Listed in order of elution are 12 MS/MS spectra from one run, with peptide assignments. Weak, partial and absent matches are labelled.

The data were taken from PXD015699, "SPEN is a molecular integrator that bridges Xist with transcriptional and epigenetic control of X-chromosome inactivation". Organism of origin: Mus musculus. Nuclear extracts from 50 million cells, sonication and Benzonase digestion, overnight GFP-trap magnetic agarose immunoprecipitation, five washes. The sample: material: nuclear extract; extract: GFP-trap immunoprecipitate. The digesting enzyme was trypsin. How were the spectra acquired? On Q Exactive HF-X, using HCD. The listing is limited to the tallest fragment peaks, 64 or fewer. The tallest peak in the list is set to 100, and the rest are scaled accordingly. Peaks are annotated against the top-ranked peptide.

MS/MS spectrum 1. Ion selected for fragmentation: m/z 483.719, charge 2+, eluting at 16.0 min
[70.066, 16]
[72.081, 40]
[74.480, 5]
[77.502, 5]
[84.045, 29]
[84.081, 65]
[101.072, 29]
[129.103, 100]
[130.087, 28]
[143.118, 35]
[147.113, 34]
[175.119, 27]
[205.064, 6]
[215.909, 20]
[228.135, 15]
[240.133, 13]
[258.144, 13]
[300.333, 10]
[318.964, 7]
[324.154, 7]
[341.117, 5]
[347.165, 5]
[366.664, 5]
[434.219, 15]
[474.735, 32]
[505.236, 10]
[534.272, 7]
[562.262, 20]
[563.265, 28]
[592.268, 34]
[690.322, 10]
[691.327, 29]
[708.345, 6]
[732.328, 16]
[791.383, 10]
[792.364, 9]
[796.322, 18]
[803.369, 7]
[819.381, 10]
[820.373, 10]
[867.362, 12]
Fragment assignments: none made
Best candidate: no peptide assigned
Observed mass: 965.423 Da

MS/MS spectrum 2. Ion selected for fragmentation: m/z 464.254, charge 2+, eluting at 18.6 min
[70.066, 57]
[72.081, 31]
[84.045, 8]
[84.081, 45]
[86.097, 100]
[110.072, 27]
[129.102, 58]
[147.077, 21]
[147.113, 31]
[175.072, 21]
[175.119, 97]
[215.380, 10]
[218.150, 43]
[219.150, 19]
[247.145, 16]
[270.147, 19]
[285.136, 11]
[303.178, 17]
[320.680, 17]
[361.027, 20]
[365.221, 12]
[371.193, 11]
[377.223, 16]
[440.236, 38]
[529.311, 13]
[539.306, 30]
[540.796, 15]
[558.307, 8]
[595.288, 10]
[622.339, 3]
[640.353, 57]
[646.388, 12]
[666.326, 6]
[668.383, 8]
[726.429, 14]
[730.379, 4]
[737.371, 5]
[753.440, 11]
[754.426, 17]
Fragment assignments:
175.119,y1
303.178,y2
440.236,y3
539.306,y4
640.353,y5
320.680,y5^2+
753.440,y6
377.223,y6^2+
175.072,b2
622.339,y5-H2O
270.147,b3-H2O
371.193,b4-H2O
147.077,a2
72.081,imm V
84.045,imm Q-NH3
86.097,imm L/I
110.072,imm H
Best candidate: SSLTVHQR [0.95]
Calculated monoisotopic mass: 926.4934 Da
Explained intensity: 55%
Observed mass: 926.493 Da

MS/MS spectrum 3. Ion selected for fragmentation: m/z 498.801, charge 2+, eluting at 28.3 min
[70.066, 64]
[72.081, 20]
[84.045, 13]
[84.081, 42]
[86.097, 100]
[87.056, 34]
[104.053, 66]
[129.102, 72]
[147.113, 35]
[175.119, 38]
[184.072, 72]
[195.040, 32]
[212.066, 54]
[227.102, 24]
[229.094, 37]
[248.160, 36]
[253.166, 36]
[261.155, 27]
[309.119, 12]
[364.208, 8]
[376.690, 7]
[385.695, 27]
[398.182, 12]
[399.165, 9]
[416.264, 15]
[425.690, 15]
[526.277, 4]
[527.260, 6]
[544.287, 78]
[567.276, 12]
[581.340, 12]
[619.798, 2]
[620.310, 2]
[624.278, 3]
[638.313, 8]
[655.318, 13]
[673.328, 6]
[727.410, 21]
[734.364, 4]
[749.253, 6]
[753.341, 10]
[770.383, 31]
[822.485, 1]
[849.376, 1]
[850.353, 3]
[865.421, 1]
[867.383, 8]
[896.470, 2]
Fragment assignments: none made
Best candidate: unknown
Observed mass: 995.587 Da

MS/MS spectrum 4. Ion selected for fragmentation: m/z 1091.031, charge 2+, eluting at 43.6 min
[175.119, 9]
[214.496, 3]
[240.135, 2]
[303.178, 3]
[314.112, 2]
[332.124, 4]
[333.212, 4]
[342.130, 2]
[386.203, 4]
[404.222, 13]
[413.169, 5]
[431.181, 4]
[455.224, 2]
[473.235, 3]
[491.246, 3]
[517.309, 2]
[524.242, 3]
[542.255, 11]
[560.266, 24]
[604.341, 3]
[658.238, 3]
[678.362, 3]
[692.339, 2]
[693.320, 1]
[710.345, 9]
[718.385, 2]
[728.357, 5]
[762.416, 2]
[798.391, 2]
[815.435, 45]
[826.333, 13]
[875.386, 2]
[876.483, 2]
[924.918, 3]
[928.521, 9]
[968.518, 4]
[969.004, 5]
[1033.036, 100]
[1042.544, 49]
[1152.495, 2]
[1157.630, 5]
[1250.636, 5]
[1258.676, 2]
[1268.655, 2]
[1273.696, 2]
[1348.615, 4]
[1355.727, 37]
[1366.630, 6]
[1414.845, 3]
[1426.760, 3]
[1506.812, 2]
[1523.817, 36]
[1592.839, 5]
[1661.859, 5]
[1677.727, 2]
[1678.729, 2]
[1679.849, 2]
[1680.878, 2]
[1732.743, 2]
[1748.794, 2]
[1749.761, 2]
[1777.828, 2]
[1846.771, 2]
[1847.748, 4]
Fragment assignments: none made
Best candidate: unassigned
Observed mass: 2180.047 Da

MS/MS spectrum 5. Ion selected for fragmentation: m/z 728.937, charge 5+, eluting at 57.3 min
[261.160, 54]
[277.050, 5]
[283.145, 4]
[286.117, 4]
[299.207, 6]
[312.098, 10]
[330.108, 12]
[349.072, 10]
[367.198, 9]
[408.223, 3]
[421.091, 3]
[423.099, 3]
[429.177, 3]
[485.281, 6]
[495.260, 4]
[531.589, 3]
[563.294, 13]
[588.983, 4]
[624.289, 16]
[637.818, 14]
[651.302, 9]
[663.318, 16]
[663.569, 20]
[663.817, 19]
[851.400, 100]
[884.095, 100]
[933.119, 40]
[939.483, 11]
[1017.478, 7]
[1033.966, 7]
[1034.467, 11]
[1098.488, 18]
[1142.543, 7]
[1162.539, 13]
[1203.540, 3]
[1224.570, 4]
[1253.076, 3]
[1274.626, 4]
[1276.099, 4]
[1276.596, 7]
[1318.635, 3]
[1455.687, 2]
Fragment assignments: none made
Best candidate: no reliable match
Observed mass: 3639.649 Da

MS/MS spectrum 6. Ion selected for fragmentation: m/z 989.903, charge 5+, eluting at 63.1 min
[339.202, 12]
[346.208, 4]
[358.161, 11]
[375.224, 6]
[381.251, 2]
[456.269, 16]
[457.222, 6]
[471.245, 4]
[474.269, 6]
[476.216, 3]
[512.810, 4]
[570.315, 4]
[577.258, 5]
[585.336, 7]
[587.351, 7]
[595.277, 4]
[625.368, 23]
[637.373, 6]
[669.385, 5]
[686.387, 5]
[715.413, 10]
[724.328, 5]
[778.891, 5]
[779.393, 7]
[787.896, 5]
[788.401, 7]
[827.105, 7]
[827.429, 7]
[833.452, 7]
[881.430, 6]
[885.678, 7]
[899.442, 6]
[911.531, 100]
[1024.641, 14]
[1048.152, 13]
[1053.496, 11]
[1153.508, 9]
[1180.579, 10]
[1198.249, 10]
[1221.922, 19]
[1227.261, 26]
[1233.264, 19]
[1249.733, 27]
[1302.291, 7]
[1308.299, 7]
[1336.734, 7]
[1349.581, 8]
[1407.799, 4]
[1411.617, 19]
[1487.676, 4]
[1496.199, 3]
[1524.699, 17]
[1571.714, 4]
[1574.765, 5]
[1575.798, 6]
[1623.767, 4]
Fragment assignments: none made
Best candidate: unassigned
Observed mass: 4944.479 Da

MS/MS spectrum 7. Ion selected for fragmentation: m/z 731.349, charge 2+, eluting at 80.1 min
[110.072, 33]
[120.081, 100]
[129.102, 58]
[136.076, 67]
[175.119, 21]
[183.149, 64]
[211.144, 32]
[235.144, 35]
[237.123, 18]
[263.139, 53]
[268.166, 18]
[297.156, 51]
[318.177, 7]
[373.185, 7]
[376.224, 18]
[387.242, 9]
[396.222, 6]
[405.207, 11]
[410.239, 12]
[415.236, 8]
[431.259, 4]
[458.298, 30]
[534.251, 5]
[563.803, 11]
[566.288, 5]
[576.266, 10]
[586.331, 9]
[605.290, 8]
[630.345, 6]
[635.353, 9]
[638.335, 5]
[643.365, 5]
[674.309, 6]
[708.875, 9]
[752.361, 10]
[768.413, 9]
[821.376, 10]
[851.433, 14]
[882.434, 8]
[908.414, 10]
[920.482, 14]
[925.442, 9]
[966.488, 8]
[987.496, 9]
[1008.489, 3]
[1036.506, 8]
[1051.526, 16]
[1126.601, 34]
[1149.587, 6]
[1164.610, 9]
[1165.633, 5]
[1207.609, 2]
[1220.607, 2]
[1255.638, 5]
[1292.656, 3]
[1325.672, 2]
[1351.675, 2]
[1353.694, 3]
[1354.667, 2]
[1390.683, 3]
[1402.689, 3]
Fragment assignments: none made
Best candidate: no reliable match
Observed mass: 1460.683 Da
Part of the spectrum fits: RTDEATFSKIPIGFIPLGQTSSLSHTLFAESGNK, charge 5, m/z 730.78; its peaks: y3 318.177, b3 373.185, y4 405.207, y5 534.251, y6 605.290, b6 674.309, y7 752.361, b7 821.376, b8 908.414, y9 966.488, b9 1036.506, b10 1149.587

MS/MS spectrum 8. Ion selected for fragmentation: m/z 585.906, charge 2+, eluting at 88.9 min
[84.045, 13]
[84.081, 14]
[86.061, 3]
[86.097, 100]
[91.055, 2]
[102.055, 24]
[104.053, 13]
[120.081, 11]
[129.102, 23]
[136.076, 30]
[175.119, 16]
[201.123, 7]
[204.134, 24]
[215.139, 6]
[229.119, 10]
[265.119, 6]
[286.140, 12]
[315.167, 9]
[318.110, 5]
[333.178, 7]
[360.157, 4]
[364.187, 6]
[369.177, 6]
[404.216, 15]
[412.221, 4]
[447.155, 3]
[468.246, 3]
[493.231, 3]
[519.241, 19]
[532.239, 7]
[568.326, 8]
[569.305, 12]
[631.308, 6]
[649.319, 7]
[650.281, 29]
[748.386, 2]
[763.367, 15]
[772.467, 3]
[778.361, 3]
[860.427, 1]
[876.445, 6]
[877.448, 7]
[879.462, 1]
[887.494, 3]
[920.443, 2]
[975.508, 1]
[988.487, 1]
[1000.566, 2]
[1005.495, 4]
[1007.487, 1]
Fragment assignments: none made
Best candidate: no confident match
Observed mass: 1169.797 Da
Part of the spectrum fits: VGEVTYVELLMDAEGK, charge 3, m/z 584.96; its peaks: y2 204.134, b3 286.140, y3 333.178, y4 404.216, y5 519.241, b6 649.319, y6 650.281, b7 748.386, y7 763.367, y8 876.445, y9 1005.495

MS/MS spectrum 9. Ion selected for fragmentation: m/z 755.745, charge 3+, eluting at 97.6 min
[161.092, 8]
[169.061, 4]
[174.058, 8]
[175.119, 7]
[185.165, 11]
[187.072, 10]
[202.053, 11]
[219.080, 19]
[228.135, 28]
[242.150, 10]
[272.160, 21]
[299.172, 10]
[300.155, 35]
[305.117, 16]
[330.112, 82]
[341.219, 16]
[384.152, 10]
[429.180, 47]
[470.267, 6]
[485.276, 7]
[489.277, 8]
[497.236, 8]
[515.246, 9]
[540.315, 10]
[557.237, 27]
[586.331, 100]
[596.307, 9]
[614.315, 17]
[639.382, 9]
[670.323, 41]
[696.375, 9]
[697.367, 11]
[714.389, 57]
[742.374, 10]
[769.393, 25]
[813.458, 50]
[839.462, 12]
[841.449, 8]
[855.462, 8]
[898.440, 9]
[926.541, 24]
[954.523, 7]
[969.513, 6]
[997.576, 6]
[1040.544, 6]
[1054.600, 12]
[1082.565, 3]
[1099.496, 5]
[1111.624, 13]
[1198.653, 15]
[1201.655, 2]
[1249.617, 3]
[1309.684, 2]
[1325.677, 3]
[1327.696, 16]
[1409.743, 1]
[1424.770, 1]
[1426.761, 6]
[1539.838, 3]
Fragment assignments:
175.119,y1
839.462,y7
1539.838,y13
228.135,b2
813.458,b7
485.276,b8^2+
1426.761,b12
1409.743,b12-NH3
Best candidate: QVQELKSRLESQYLTSSLR [0.30]
Observed mass: 2264.213 Da

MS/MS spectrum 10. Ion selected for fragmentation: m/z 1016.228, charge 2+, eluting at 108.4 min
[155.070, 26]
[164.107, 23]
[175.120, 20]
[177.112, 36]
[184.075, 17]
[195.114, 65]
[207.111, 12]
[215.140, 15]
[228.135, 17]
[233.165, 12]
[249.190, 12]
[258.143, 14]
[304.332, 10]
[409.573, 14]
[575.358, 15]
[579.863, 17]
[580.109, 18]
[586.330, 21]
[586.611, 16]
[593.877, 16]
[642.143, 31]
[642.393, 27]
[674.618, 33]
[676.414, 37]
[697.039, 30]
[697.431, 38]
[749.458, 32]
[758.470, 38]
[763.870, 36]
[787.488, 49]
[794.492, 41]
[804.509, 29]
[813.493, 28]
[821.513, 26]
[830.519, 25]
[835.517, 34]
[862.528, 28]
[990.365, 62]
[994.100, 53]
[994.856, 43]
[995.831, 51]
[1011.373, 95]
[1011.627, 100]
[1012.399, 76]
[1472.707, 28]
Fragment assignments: none made
Best candidate: no reliable match
Observed mass: 2030.441 Da

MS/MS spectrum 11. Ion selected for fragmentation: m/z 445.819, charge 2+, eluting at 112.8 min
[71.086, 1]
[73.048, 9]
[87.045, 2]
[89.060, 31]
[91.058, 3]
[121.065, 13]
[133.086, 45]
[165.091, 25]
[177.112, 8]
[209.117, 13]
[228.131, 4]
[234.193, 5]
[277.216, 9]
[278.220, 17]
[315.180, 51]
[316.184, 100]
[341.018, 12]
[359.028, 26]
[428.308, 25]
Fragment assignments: none made
Best candidate: not identified
Observed mass: 889.623 Da

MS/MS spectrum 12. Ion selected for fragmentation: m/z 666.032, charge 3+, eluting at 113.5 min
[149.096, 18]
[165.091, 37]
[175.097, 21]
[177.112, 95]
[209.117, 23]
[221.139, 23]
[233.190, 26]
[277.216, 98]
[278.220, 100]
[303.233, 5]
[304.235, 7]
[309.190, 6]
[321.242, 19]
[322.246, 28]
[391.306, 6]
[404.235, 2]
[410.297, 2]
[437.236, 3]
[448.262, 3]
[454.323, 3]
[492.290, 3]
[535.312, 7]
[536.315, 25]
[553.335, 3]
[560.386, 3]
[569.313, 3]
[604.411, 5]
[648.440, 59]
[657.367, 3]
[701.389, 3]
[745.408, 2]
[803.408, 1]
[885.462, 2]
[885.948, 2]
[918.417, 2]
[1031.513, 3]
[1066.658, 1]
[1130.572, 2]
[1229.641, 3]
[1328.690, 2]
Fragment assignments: none made
Best candidate: not identified
Observed mass: 1995.074 Da